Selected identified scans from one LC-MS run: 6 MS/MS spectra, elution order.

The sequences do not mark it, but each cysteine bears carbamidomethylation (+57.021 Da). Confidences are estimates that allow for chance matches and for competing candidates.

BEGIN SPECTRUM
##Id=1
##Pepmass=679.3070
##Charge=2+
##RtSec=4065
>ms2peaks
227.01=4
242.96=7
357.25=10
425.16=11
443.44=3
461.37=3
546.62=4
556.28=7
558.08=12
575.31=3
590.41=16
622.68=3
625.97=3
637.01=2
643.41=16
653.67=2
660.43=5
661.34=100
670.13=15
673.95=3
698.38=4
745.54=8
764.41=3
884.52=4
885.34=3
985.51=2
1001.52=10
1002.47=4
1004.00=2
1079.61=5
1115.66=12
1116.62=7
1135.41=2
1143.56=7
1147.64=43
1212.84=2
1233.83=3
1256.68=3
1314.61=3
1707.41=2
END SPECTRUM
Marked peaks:
y5	660.43
y8	1001.52
y9	1115.66
y9++	558.08
b3	357.25
b6	698.38
b7	884.52
b8	985.51
y5-NH3	643.41
prec-H2O++	670.13
b7 isotope	885.34
y8 isotope	1002.47
y9 isotope	1116.62
Interpretation: IENPDEWTPEK
Match confidence: 99%
Chemical formula: C60H88N14O22 | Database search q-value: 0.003 | Protein's organism: Desulfonema magnum

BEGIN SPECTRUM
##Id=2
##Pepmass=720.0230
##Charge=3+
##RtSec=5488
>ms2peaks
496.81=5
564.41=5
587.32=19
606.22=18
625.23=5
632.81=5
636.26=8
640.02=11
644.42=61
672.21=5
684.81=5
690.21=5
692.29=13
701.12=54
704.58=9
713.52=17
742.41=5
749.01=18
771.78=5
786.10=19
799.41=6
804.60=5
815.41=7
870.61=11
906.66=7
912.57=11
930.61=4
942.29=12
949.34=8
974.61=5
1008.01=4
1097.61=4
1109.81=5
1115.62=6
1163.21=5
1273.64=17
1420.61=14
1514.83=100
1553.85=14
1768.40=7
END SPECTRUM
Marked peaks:
y6	644.42
y8	870.61
y10	1097.61
b12++	701.12
b13	1514.83
b17++	949.34
y16-H2O++	906.66
b12-H2O++	692.29
b13-H2O++	749.01
y5 or b5	587.32
b11-H2O++ or b11-NH3++	636.26
b14-H2O or y14-H2O	1553.85
Interpretation: KISEECQGENLILGPVEDK
Match confidence: 90%
Chemical formula: C91H152N24O34S | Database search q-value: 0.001 | Protein's organism: Desulfonema magnum

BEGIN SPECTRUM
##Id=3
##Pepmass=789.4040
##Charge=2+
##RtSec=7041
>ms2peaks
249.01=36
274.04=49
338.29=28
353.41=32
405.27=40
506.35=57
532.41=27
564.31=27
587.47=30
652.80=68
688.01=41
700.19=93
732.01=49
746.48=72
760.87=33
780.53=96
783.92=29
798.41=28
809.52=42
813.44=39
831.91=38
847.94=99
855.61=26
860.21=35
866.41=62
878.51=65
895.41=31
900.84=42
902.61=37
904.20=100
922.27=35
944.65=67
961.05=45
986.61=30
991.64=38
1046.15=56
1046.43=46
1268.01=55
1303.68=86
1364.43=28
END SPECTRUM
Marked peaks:
y2	274.04
y3	405.27
y4	506.35
y7	878.51
y8	991.64
b5	587.47
b8	944.65
b7-H2O	813.44
prec-H2O++	780.53
Interpretation: LTDEQLMIQTMVR
Match confidence: 99%
Chemical formula: C66H116N18O22S2 | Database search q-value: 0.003 | Protein's organism: Desulfonema magnum

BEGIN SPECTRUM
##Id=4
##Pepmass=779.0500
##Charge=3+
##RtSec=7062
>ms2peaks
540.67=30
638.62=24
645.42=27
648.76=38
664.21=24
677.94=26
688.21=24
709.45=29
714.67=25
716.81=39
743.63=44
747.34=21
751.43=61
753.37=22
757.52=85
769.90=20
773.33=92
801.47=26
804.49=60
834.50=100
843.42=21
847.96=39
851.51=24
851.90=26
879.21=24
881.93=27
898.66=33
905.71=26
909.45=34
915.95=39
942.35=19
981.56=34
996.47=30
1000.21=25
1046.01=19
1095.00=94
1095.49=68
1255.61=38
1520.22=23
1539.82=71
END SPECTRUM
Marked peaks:
y6	747.34
y7	834.50
y8	981.56
y13++	753.37
y16++	881.93
b12	1255.61
b13++	677.94
b14++	751.43
b16++	851.90
b17++	915.95
b20++	1095.00
prec-H2O+++	773.33
Interpretation: TLVVCAADNDPVVFSNQCVVK
Match confidence: 90%
Chemical formula: C100H163N27O33S2 | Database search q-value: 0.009 | Protein's organism: Desulfonema magnum

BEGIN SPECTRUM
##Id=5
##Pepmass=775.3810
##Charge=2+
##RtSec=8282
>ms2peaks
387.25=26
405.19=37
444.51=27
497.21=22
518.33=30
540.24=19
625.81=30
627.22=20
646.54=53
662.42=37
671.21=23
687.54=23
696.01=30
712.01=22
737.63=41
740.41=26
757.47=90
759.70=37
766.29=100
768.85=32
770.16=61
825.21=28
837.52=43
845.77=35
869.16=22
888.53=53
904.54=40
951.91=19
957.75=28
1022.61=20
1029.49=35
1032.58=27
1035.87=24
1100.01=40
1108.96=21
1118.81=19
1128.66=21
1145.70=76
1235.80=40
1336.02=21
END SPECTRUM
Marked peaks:
y3	405.19
y4	518.33
y5	646.54
y7	888.53
y10	1235.80
b6	662.42
b8	904.54
b9	1032.58
b10	1145.70
y3-H2O	387.25
b5-H2O	497.21
b7-H2O	757.47
b10-NH3	1128.66
prec-H2O++	766.29
Interpretation: TNVEAFIEQLEEK
Match confidence: 99%
Chemical formula: C68H108N16O25 | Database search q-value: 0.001 | Protein's organism: Desulfonema magnum

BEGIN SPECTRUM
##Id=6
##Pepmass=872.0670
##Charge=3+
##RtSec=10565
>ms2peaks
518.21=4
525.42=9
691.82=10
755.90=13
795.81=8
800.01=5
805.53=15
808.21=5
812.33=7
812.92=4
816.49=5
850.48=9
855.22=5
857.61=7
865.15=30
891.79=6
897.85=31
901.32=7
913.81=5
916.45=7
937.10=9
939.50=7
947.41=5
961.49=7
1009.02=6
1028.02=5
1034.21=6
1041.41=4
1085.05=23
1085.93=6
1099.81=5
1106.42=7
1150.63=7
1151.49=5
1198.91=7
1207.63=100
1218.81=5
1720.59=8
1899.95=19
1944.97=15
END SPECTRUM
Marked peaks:
y9++	525.42
y13++	755.90
y16++	897.85
y19++	1085.05
y20++	1150.63
y21++	1207.63
y21+++	805.53
b18++	1009.02
a8	850.48
Interpretation: TVNMDIFGLIENMSGFSCPHCGK
Match confidence: 90%
Chemical formula: C111H172N30O35S4 | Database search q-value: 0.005 | Protein's organism: Desulfonema magnum

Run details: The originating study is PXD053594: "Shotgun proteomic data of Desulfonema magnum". The material is from Desulfonema magnum str. Montpellier. The sample: material: cells; medium: fumarate; extract: whole-cell lysate, in-solution tryptic digest (shotgun). The proteins underwent trypsin digestion. The data come from Bruker Daltonics amaZon series. MS2 resolution: low (0.5 m/z tolerance).